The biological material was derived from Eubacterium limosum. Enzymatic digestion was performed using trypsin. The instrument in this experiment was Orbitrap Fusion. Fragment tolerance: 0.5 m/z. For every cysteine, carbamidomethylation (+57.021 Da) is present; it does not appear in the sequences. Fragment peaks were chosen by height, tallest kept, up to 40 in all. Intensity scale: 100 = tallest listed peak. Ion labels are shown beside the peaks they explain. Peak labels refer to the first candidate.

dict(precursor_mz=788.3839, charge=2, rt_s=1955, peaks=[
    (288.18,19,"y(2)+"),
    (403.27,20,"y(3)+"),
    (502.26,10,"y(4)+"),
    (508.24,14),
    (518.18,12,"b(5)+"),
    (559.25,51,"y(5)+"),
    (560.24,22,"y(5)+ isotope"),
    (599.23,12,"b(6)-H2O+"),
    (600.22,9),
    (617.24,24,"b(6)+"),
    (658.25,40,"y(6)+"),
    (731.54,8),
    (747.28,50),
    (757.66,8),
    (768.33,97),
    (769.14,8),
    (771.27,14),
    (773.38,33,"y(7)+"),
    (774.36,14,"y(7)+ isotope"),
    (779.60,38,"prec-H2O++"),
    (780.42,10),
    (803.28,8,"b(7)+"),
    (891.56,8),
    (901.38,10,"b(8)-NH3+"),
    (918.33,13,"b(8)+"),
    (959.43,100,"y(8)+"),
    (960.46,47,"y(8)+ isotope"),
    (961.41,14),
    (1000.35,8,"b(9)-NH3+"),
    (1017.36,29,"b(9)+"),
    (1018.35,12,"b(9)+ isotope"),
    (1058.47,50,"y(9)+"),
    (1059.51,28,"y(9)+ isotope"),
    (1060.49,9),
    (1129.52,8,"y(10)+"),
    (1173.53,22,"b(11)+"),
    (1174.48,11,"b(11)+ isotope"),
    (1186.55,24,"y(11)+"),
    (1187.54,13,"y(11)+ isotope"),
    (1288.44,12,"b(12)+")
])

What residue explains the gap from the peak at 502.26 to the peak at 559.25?
The match is glycine (G): gap 56.99, residue mass 57.02.

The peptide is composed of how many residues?
The peptide has 14 residues.

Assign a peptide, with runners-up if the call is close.
CTQGAVWDVGVDLR (confident, 99%)

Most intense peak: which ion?
At m/z 959.43: y(8)+, corresponding to the last 8 residues (WDVGVDLR), charge 1+.

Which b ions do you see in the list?
b5, b6, b7, b8, b9, b11 and b12.

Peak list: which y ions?
y2, y3, y4, y5, y6, y7, y8, y9, y10 and y11.